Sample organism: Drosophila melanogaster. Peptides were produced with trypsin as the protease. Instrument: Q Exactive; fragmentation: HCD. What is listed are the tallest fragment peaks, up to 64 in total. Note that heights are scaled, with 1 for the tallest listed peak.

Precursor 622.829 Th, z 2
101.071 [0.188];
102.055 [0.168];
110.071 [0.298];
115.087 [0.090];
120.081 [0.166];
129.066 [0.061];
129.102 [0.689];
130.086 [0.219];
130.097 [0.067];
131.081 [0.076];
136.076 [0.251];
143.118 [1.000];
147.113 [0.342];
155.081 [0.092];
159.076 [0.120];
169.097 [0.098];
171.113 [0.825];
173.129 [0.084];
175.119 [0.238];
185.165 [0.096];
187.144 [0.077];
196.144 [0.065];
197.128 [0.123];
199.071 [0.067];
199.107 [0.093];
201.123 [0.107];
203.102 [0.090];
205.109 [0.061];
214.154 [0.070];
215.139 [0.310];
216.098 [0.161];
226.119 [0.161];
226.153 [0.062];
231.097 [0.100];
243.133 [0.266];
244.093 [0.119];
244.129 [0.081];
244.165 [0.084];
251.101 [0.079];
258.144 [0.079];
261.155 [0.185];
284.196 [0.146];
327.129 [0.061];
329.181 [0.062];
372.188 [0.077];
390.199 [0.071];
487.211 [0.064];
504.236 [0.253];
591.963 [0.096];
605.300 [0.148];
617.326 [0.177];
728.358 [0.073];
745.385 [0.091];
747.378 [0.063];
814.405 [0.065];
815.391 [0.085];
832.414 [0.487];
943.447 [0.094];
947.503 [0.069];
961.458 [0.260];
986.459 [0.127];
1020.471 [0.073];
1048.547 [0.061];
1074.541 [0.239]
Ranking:
1. AVLESQLNENK [near certain]
Modifications: none | Molecular formula: C52H89N15O20 | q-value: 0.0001 | Source protein: Probable prefoldin subunit 6 (Pfdn6, Q9VW56) | Protein positions: 34-44 | Species: Drosophila melanogaster | Observed mass: 1243.643 Da | Order not fixed by the main ion series: A1-V2
Annotated peaks: 101.07 -> imm(Q); 102.06 -> imm(E); 129.10 -> y1-H2O; 130.09 -> y1-NH3; 143.12 -> a2; 147.11 -> y1; 171.11 -> b2; 215.14 -> internal LE-CO; 216.10 -> internal SQ; 243.13 -> internal LE; 244.09 -> internal NE; 244.13 -> y2-NH3; 261.16 -> y2; 284.20 -> b3; 329.18 -> internal SQL; 372.19 -> y3-H2O; 390.20 -> y3; 487.21 -> y4-NH3; 504.24 -> y4; 617.33 -> y5; 728.36 -> y6-NH3; 745.39 -> y6; 814.41 -> y7-H2O; 815.39 -> y7-NH3; 832.41 -> y7; 943.45 -> y8-H2O; 961.46 -> y8; 1074.54 -> y9